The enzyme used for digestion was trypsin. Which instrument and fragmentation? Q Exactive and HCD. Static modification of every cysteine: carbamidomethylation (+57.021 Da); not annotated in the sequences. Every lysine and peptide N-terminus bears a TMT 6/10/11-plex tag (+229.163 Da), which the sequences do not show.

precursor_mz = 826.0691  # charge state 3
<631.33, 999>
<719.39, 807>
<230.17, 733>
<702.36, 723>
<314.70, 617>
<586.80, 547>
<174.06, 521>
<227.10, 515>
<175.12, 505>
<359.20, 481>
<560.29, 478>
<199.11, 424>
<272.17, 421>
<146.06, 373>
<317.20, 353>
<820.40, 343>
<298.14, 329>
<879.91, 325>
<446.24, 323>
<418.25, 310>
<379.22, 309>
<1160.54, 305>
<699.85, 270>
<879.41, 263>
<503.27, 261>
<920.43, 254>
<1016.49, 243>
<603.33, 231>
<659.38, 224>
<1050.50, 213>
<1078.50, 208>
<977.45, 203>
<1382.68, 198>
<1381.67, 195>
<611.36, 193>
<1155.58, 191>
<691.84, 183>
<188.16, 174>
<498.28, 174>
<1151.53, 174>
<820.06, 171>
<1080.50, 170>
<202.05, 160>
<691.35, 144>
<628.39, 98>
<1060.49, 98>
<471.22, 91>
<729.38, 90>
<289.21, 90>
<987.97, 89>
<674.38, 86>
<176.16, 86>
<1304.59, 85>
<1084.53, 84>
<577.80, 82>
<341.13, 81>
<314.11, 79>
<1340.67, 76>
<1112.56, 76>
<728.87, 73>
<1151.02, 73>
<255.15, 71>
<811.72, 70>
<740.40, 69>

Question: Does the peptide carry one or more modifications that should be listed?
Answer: Yes, the peptide bears dioxidation on W7.

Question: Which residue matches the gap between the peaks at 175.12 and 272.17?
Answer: The difference is 97.05, which corresponds to proline (P), residue mass 97.05.

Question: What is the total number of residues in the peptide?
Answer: 21 amino acid residues.

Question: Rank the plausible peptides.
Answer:
- SEGGAAW[Dioxidation]GTPEASQEELRSPR (prob. 90%)

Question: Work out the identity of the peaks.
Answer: 175.12 (y1), 272.17 (y2), 359.20 (y3), 628.39 (y5), 314.70 (y5²⁺), 379.22 (y6²⁺), 586.80 (y10²⁺), 699.85 (y12²⁺), 1080.50 (y20²⁺), 317.20 (b1), 446.24 (b2), 503.27 (b3), 560.29 (b4), 631.33 (b5), 702.36 (b6), 920.43 (b7), 977.45 (b8), 1078.50 (b9), 1304.59 (b11), 255.15 (y2-NH3), 498.28 (y4-NH3), 611.36 (y5-NH3), 740.40 (y6-NH3), 1084.53 (y9-NH3), 1155.58 (y10-NH3), 577.80 (y10-H2O²⁺), 1381.67 (y12-NH3), 691.35 (y12-NH3²⁺), 879.41 (y15-NH3²⁺), 1060.49 (b9-H2O), 1050.50 (b18-H2O²⁺), 289.21 (a1), 418.25 (a2), 603.33 (a5), 820.06 (p-H2O³⁺), 820.40 (p-NH3³⁺), 199.11 (int. TP), 227.10 (int. PE), 298.14 (int. PEA), 230.17 (intact tag), 691.84 (y12-NH3²⁺ 13C), 879.91 (y15-NH3²⁺ 13C), 1382.68 (y12-NH3 13C)